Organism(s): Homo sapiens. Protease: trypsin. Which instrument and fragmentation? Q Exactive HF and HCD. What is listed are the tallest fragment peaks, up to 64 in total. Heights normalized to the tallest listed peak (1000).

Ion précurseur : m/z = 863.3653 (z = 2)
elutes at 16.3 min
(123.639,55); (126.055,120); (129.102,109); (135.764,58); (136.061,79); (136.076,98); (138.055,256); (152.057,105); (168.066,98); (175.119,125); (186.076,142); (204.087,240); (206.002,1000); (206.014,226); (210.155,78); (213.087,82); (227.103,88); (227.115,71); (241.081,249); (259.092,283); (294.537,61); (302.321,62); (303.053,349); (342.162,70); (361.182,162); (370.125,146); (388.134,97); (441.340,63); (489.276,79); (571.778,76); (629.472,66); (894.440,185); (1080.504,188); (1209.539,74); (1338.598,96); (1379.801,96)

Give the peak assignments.
y1+ (175.119) | y3+ (361.182) | y4+ (489.276) | y7+ (894.440) | y9+ (1080.504) | y10+ (1209.539) | y11+ (1338.598) | b2+ (259.092) | b3+ (388.134) | b2-H2O+ (241.081) | b3-H2O+ (370.125) | Y immonium (136.076)

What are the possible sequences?
1. EEEEEGENYQKGER (99%)

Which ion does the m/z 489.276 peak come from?
mz=489.276; ion=y4+; description=the last 4 residues (KGER), charge 1+

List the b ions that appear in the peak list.
b2 and b3.